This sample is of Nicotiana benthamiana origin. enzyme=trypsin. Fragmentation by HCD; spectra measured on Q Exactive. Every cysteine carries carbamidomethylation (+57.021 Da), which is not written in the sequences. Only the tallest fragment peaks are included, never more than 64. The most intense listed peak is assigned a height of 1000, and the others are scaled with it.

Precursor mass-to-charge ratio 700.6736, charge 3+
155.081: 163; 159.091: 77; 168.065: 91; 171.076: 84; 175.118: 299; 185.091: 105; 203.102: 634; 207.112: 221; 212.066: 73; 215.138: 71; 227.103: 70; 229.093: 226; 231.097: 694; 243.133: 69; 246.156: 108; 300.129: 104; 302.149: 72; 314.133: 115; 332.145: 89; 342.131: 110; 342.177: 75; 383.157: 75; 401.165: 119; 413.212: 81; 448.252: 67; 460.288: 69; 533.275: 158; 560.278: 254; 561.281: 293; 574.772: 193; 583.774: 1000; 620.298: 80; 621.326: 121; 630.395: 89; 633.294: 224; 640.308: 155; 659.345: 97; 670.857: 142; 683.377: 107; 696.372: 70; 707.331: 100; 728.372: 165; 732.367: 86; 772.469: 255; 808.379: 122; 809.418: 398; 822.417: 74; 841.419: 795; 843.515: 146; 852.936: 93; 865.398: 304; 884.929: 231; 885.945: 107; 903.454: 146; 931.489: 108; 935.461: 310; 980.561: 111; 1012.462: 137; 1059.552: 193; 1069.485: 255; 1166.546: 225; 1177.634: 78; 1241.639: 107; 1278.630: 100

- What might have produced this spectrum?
  TETSPEDVGGM[Oxidation]HAAAGILTAR
How sure: near certain, 99%
Other possibilities: -

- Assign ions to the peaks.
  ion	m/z
y1	175.118
a2	203.102
b2	231.097
y2	246.156
b3-H2O	314.133
b3	332.145
int(PED)	342.131
b4-H2O	401.165
y4	460.288
y13 2+	621.326
y6	630.395
y14 2+	670.857
y15-CH4SO 2+	696.372
y15 2+	728.372
y8	772.469
y17-CH4SO 2+	809.418
y17 2+	841.419
y18-CH4SO 2+	852.936
y18 2+	884.929
y19-CH4SO 2+	903.454
y19 2+	935.461
y10	980.561
y13	1241.639

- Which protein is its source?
  Pyruvate, phosphate dikinase (LOC104229459, A0A1U7X0K9, Nicotiana sylvestris), residues 517 to 537; it is shared, with other genes numbering 2.